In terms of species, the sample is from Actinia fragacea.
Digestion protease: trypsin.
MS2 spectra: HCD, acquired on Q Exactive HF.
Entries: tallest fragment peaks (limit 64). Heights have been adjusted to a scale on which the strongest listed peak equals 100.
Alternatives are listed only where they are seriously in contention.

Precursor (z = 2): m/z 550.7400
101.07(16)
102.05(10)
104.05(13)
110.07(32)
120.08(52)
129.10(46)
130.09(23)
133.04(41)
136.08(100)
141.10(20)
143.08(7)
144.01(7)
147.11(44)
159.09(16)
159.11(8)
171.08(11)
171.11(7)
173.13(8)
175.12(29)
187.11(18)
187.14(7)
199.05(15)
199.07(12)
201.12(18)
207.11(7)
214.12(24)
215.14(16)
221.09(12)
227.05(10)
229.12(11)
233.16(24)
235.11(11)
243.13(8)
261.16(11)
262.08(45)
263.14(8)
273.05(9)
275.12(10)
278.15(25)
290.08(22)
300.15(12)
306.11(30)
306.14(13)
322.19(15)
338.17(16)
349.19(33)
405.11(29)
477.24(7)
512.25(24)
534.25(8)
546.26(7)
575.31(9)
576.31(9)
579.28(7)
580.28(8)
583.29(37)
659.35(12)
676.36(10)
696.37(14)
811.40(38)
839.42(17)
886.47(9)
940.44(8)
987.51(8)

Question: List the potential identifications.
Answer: C(cam)EDIAYAMK, 99%

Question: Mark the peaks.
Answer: 136.08 (imm(Y)); 129.10 (y1-H2O); 262.08 (a2); 147.11 (y1); 133.04 (a1); 811.40 (y7); 583.29 (y5); 349.19 (y3); 405.11 (b3); 278.15 (y2); 512.25 (y4); 130.09 (y1-NH3); 290.08 (b2); 201.12 (int(DI-CO)); 696.37 (y6); 306.14 (int(AYA)); 104.05 (imm(M)); 300.15 (int(DIA)); 229.12 (int(DI)); 235.11 (int(AY)); 102.05 (imm(E)); 940.44 (y8); 207.11 (int(AY-CO))

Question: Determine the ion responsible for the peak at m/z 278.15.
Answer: m/z 278.15 represents y2, namely the last 2 residues (MK), charge 1+.